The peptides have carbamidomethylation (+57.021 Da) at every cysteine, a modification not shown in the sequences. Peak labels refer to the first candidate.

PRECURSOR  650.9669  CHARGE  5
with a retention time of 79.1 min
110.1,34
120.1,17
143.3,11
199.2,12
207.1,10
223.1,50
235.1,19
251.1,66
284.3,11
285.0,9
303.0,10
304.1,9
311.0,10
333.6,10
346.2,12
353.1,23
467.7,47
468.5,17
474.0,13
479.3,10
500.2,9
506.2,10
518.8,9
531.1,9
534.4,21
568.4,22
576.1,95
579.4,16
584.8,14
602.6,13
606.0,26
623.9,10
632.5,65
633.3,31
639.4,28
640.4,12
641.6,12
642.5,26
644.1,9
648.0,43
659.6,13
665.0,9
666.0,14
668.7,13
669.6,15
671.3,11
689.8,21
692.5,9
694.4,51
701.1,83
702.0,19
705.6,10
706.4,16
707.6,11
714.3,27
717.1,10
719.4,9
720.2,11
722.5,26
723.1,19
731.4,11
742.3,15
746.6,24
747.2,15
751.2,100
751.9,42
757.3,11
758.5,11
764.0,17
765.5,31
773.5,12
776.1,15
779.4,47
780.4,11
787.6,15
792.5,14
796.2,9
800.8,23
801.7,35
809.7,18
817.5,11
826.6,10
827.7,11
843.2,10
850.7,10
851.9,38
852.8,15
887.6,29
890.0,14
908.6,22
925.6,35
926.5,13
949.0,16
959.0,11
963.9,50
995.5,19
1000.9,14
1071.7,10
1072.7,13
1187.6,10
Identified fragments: [(579.4, "y5"), (576.1, "y10++"), (632.5, "y11++"), (765.5, "y13++"), (851.9, "y15++"), (251.1, "b2"), (479.3, "b4"), (223.1, "a2"), (701.1, "y12++ or b18+++"), (705.6, "b6 or y19+++"), (110.1, "immonium H"), (120.1, "immonium F")]
Leading candidate: HLIDLIERFPTTLTAEHLNTVTRPLPPR (confidence 0.99)
Modifications: none; Formula: C147H240N42O41; Theoretical neutral mass: 3249.7986 Da; Mass error: -0.2 ppm; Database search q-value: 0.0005; From protein: Sulfite reductase [NADPH] flavoprotein alpha-component (cysJ, A0A2N9ASB8); Taxon: Methylorubrum extorquens; Measured neutral mass: 3249.798 Da; Stretches of unproven order: H1-L2, I3-D4, L5-L13, T14-A15, E16-H17, N19-R23, P24-R28

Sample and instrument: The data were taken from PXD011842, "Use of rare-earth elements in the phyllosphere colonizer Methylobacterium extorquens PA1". Sample origin: Methylorubrum extorquens PA1. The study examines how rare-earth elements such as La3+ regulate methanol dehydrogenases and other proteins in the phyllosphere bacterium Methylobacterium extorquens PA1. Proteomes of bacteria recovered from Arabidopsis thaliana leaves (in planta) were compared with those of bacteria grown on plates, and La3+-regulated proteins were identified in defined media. Experimental condition: strain: PA1; material: bacterial cells. The peptides result from digestion with trypsin. Measured on Orbitrap Fusion (HCD). The fragment scans are low resolution (about ±0.5 m/z).